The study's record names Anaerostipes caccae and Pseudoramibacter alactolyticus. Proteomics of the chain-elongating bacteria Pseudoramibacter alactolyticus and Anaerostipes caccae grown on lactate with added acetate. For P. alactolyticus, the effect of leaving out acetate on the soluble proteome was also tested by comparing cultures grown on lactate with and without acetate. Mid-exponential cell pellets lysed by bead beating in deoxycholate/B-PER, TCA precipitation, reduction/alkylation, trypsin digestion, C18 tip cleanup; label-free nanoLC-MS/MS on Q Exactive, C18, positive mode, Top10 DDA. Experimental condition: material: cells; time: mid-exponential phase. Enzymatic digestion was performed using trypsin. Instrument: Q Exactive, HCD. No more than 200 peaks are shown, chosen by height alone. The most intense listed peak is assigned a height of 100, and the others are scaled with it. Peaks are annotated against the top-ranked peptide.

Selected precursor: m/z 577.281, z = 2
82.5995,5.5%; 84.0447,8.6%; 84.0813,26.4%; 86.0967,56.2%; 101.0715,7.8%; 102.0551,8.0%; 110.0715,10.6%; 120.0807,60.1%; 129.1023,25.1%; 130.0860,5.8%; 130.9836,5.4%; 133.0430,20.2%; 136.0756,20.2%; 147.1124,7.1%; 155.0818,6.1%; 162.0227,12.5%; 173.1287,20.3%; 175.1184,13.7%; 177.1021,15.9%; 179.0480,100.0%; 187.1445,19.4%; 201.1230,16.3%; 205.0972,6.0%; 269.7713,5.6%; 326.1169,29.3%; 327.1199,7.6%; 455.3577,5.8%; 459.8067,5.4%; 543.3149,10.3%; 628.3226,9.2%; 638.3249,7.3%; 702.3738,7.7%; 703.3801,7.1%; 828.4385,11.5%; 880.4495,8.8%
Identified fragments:
y1+: 179.0480
y2+: 326.1169
b2+: 201.1230
b5+: 543.3149
b8+: 828.4385
a2+: 173.1287
immonium K-NH3: 84.0813
immonium F: 120.0807
immonium C(cam): 133.0430
y2+ isotope: 327.1199
Best match: TVKDVVADFC[+57.0215]
Confidence: probable
Modifications: carbamidomethylation on C10 | Theoretical neutral mass: 1152.5485 Da | Bonds covered: 4 of 9 | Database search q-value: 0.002